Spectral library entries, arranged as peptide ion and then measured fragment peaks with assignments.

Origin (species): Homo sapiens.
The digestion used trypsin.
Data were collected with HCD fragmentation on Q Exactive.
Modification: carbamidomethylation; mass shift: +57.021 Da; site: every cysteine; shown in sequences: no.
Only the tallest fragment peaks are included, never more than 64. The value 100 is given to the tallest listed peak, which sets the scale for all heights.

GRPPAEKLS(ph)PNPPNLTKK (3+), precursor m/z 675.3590
BEGIN PEAKS
115.09, 5.6
129.10, 100.0 <y1-18>
130.09, 17.6 <y1-17>
147.11, 21.1 <y1>
153.10, 6.3
167.08, 17.8
184.11, 7.7 <int PN-28>
195.08, 7.8
195.11, 5.4 <int PP>
197.10, 52.6 <b2-17>
212.10, 29.4 <int PN>
212.14, 5.4 <int TK-18>
214.13, 37.5 <b2>
225.85, 8.7
230.15, 10.1 <int TK>
275.21, 11.4 <y2>
281.12, 6.2
309.16, 18.0 <int PNP>
325.19, 5.3 <int PNL>
376.25, 7.7 <y3>
394.25, 13.9
395.19, 5.3 <int PPAE>
399.25, 8.8 <y7^2>
416.24, 12.3 <b8-18^2>
422.24, 10.2 <int PPNL>
451.27, 6.2
459.76, 15.5 <b9-98^2>
479.27, 7.8 <b5>
504.80, 9.3 <y9^2>
505.28, 10.6
508.29, 5.4 <b10-98^2>
523.29, 15.6 <int PPAEK>
556.80, 10.2
565.31, 18.6 <b11-98^2>
580.32, 9.8 <a6>
608.31, 25.3 <b6>
614.30, 15.5 <b11^2>
625.34, 18.0
636.70, 5.8
637.03, 11.0
642.70, 77.7 <precursor-98^3>
651.38, 13.5 <int PPNLTK>
652.37, 5.4
669.38, 8.3
669.69, 10.3 <precursor-17^3>
670.37, 6.5
677.01, 6.5
700.43, 12.9 <y6>
719.38, 7.0 <b7-17>
736.41, 18.2 <b7>
775.92, 5.3 <b15-98^2>
776.43, 5.7 <b15-98^2 isotope>
779.48, 6.2
797.49, 52.3 <y7>
805.42, 5.2
821.51, 5.5
826.44, 6.0 <b16-98^2>
849.49, 7.9 <b8>
857.00, 7.8
857.48, 7.1
918.51, 25.2 <b9-98>
1008.58, 11.4 <y9>
1129.62, 10.5 <b11-98>
1130.60, 7.6
END PEAKS
Estimated confidence: 0.98

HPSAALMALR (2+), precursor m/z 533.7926
BEGIN PEAKS
110.07, 100.0 <imm. H>
112.09, 1.9 <imm. R-17>
115.09, 3.4 <int AA-28>
116.07, 2.4
120.08, 1.8
129.10, 1.8
131.08, 1.7 <int SA-28>
136.09, 1.9
138.07, 2.2
143.08, 2.3 <int AA>
156.11, 1.3
157.10, 4.5 <int PS-28>
157.13, 4.6 <int AL-28>
158.09, 3.5 <y1-17>
159.08, 2.9 <int SA>
162.10, 1.4
166.06, 1.4
167.08, 3.4 <int PS-18>
175.12, 14.6 <y1>
185.09, 5.2 <int PS>
185.13, 3.7 <int AL>
203.08, 1.4 <int MA>
207.12, 1.4 <a2>
212.10, 1.4 <int SAA-18>
214.12, 1.5
217.13, 1.9 <int LM-28>
225.83, 1.5
230.11, 5.1 <int SAA>
235.12, 48.9 <b2>
238.12, 4.0 <int PSA-18>
245.13, 2.5 <int LM>
252.11, 1.2
256.13, 5.3 <int PSA>
256.16, 2.2 <int AAL>
271.18, 3.2 <y2-17>
274.13, 6.5
286.13, 1.4
288.20, 1.2 <y2>
299.17, 1.7
304.14, 1.9 <b3-18>
316.17, 2.1 <int ALM>
325.19, 1.9
327.16, 5.5 <int PSAA>
342.21, 1.6 <y3-17>
343.20, 1.8 <int SAAL>
351.18, 2.8
359.24, 1.8 <y3>
387.21, 1.1 <int AALM>
412.26, 1.4
440.25, 2.0 <int PSAAL>
465.26, 13.1 <y9^2>
490.28, 4.2 <y4>
491.30, 1.4
507.30, 4.0
515.30, 4.1
524.79, 49.2 <precursor-18^2>
603.36, 3.7 <y5>
674.40, 4.6 <y6>
745.44, 11.4 <y7>
814.46, 8.0 <y8-18>
832.47, 27.3 <y8>
842.45, 1.7
911.51, 1.8 <y9-18>
929.52, 26.9 <y9>
END PEAKS
Estimated confidence: 0.99

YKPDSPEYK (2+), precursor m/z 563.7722
BEGIN PEAKS
110.07, 5.4
129.10, 100.0 <y1-18>
130.09, 2.3 <y1-17>
136.08, 11.6 <imm. Y>
147.04, 1.2
147.11, 4.3 <y1>
175.12, 1.3
185.09, 2.2 <int SP>
213.09, 2.0 <int PD>
225.83, 3.2
227.10, 3.0 <int PE>
235.12, 1.4
247.14, 5.1
275.14, 4.9 <b2-17>
292.12, 1.1
292.16, 30.4 <b2>
300.11, 2.2
310.18, 7.7 <y2>
314.14, 1.6 <int SPE>
390.16, 2.0 <int PEY>
418.19, 4.7 <y7^2>
482.24, 3.2 <y8^2>
494.71, 1.4
526.21, 4.1 <int PDSPE>
531.24, 3.8
536.27, 5.5 <y4>
554.23, 2.0
605.29, 1.1 <y5-18>
623.30, 12.1 <y5>
646.83, 1.5
661.28, 1.3
689.28, 1.9 <int PDSPEY>
738.33, 3.1 <y6>
817.37, 4.1 <b7>
835.38, 74.5 <y7>
END PEAKS
Estimated confidence: 0.99